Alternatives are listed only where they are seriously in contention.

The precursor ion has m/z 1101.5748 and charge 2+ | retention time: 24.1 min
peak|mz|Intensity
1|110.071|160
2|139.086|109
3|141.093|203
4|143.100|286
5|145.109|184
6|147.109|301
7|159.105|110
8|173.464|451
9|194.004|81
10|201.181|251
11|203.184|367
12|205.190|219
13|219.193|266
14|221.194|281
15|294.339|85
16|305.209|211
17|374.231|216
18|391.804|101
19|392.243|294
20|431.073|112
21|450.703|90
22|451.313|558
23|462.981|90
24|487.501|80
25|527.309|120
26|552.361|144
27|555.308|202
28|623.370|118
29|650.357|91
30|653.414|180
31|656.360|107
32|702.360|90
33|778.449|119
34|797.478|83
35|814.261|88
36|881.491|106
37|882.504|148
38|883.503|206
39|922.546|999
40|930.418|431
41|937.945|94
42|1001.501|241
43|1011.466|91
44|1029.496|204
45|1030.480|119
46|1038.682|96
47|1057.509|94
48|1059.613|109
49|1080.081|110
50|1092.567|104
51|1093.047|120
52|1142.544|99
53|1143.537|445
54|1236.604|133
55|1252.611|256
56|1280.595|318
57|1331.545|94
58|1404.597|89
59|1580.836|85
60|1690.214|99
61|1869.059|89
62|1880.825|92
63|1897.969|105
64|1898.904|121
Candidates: {"[iTRAQ8plex]-SYTC[Carbamidomethyl]NVNHPATTTK[iTRAQ8plex]": "confident, 99%"}
Elemental formula: C80[13C]14H152N26[15N]2O30S | Bond coverage: 10 of 13 | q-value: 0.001 | Observed mass: 2201.135 Da
Identified fragments:
922.55: y6
451.31: y1
1143.54: b7
930.42: b5
1280.60: b8
392.24: b1
1001.50: a6
1029.50: b6
555.31: b2
653.41: y3
110.07: H immonium
552.36: y2
527.31: a2
1093.05: p-17^2+
1059.61: y7
656.36: b3
1092.57: p-18^2+

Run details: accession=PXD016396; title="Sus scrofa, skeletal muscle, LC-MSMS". Sampled organism(s): Sus scrofa domesticus. Sample details: run type: fraction series; strain: Duroc x Landrace x Large White crossbred; material: longissimus dorsi skeletal muscle; multiplexed diets: control (1.31% lysine), lysine deficiency (0.83% lysine), lysine rescue, pooled reference; fraction: 14. The protease here was trypsin. The peptide ions were fragmented by HCD; the mass spectrometer was Orbitrap Fusion.